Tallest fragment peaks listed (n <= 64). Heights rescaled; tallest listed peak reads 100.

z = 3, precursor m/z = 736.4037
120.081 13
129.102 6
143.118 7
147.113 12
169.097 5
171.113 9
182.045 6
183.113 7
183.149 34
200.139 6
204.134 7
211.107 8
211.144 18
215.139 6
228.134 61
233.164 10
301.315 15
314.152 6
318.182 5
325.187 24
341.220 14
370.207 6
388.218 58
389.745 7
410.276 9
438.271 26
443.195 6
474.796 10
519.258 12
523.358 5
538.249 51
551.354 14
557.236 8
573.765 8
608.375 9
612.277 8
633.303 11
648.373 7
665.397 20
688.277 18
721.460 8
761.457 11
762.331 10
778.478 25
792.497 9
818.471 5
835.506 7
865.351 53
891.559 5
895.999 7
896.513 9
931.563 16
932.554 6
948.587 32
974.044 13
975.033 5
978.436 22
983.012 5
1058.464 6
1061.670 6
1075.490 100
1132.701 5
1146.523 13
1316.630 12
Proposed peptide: LNLPINIIGLAPLCENMPSGK (confidence 0.99)
Error: +1.8 ppm
Intensity explained: 82%
Backbone bonds with an ion: 17 of 20
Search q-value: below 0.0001
From protein: Cytosol aminopeptidase (Lap3, Q9CPY7)
Position in protein: 322-342
Protein's organism: Mus musculus
Peaks accounted for: 129.102 y1-H2O, 143.118 internal IG-CO, 147.113 y1, 169.097 internal AP, 171.113 internal IG, 183.149 internal LP-CO, 200.139 a2, 204.134 y2, 211.107 b2-NH3, 211.144 internal LP, 228.134 b2, 314.152 internal PLC, 325.187 internal NLP, 341.220 b3, 370.207 y4-H2O, 388.218 y4, 410.276 a4, 438.271 b4, 443.195 internal PLCE, 519.258 y5, 523.358 a5, 538.249 y10^2+, 551.354 b5, 557.236 internal PLCEN, 573.765 y11^2+, 608.375 internal PINIIG, 633.303 y6, 648.373 b6-NH3, 665.397 b6, 688.277 internal PLCENM, 761.457 b7-NH3, 778.478 b7, 865.351 y8, 891.559 b8, 931.563 b9-NH3, 948.587 b9, 978.436 y9, 1058.464 y10-NH3, 1061.670 b10, 1075.490 y10, 1132.701 b11, 1146.523 y11, 1316.630 y13

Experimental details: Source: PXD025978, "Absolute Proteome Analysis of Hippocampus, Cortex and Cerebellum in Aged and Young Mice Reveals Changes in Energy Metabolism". The analysed material came from Mus musculus. Sample details: strain: C57BL/10J; extract: SDS lysate, MED FASP LysC and trypsin digest. Protein cleavage by trypsin. The instrument in this experiment was Q Exactive HF; ions were fragmented by HCD.